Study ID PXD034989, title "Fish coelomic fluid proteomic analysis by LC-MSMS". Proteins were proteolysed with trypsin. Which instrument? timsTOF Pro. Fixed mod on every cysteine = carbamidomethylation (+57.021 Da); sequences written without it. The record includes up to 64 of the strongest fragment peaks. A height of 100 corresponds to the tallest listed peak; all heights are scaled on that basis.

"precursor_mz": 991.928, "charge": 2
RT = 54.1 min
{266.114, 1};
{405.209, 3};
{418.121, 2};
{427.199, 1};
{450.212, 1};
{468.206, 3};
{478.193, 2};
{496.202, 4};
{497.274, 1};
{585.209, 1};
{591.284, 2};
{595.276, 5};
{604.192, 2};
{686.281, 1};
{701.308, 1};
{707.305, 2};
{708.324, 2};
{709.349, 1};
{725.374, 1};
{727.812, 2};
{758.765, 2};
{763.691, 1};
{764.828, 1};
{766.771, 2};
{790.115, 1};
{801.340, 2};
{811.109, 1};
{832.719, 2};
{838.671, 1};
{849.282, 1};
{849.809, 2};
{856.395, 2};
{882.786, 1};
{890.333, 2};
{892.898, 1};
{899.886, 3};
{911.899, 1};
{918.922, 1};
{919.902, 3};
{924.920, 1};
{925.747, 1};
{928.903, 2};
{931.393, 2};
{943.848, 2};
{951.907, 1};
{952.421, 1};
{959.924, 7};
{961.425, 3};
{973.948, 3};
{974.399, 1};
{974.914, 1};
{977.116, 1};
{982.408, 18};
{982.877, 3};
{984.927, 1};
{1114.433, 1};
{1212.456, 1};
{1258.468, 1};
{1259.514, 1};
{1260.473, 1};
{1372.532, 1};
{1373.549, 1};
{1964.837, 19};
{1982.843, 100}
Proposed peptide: QGPTEVLM[Oxidation]EM[Oxidation]EDWSGNK
Assignment confidence: probable
Mods: oxidation on M8 and oxidation on M10; Molecular formula: C82H127N21O32S2; Theoretical neutral mass: 1981.8397 Da; Intensity explained: 59%; Backbone bonds with an ion: 5 of 16; Neutral mass: 1981.841 Da; Residues the ladder does not order: Q1-V6, M8-E9, M10-D12, S14-K17
Peak identities:
mz,ion
266.114,b3-NH3
405.209,y4
496.202,b5-NH3
591.284,y5
595.276,b6-NH3
686.281,y11++
725.374,b7
959.924,precursor-CH4SO++
982.408,y8
1258.468,y10
1259.514,b11-H2O
1982.843,precursor